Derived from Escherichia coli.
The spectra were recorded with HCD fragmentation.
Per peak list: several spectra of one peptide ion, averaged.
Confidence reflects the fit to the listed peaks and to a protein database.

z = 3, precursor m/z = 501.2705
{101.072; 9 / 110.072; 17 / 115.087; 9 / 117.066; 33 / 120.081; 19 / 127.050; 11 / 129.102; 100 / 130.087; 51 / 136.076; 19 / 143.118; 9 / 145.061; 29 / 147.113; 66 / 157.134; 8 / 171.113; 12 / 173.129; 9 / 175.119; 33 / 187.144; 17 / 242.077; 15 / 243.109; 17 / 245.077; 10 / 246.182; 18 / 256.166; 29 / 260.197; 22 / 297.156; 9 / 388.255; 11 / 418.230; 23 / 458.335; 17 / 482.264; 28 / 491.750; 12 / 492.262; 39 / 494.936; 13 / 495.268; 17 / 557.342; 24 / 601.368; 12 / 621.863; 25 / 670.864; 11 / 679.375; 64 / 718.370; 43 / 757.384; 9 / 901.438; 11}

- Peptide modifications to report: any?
  None.

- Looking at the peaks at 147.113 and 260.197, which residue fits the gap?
  The spacing comes out at 113.084. That corresponds to leucine or isoleucine (L/I), residue mass 113.084.

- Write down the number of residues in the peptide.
  It has 14 residues.

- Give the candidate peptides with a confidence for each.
  1) GSDELRDKVNGALK [near certain, 99%]

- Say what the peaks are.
  a(2) = 117.066, b(2)-H2O = 127.050, y(1)-H2O = 129.102, y(1)-NH3 = 130.087, b(2) = 145.061, y(1) = 147.113, b(3)-H2O = 242.077, internal NGA = 243.109, internal DE = 245.077, y(2) = 260.197, y(4) = 388.255, y(13)+++ = 482.264, b(9)-H2O++ = 491.750, p-H2O+++ = 495.268, y(10)++ = 557.342, y(6) = 601.368, y(11)++ = 621.863, y(12)-NH3++ = 670.864, y(12)++ = 679.375, b(8) = 901.438